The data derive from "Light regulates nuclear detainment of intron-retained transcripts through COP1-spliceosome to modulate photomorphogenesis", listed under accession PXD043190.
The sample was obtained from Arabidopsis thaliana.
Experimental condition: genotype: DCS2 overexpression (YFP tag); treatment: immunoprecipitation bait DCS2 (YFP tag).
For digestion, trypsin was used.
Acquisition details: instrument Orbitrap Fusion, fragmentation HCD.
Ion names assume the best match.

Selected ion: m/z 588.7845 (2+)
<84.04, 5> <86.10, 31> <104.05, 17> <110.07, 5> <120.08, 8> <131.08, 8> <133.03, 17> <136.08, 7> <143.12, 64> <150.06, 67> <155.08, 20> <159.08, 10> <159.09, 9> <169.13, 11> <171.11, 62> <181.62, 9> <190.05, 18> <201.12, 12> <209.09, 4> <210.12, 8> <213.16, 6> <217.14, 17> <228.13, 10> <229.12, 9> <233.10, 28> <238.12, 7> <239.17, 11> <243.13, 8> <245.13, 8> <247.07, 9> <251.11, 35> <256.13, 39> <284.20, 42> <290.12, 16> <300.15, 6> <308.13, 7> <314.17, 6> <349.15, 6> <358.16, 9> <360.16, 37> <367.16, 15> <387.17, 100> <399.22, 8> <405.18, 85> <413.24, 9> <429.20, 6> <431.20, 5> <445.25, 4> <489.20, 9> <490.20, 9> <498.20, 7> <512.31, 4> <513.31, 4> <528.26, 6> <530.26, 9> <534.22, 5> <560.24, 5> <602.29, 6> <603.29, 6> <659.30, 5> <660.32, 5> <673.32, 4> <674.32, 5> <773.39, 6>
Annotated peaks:
m/z 84.04: immonium E-H2O
m/z 86.10: immonium L/I
m/z 104.05: immonium M
m/z 131.08: int(GT-CO)
m/z 143.12: a2
m/z 150.06: y1
m/z 155.08: int(PG)
m/z 159.08: int(GT)
m/z 171.11: b2
m/z 201.12: int(DL-CO)
m/z 213.16: int(VL)
m/z 217.14: int(LM-CO)
m/z 229.12: int(DL)
m/z 233.10: y2-H2O
m/z 238.12: int(PGT-H2O)
m/z 243.13: int(LE)
m/z 245.13: int(LM)
m/z 247.07: int(MD)
m/z 251.11: y2
m/z 256.13: int(PGT)
m/z 284.20: b3
m/z 290.12: y3-H2O
m/z 308.13: y3
m/z 358.16: int(DLE)
m/z 360.16: int(LMD)
m/z 387.17: y4-H2O
m/z 405.18: y4
m/z 489.20: int(MDLE)
m/z 530.26: b5
m/z 534.22: y5
Top candidate: AVLMDLEPGTM
Confidence in the match: very strong, 99%
Monoisotopic mass: 1175.5566 Da
Bonds covered: 8 of 10
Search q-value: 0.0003
Residues whose order the peaks leave open: A1-V2, M4-D5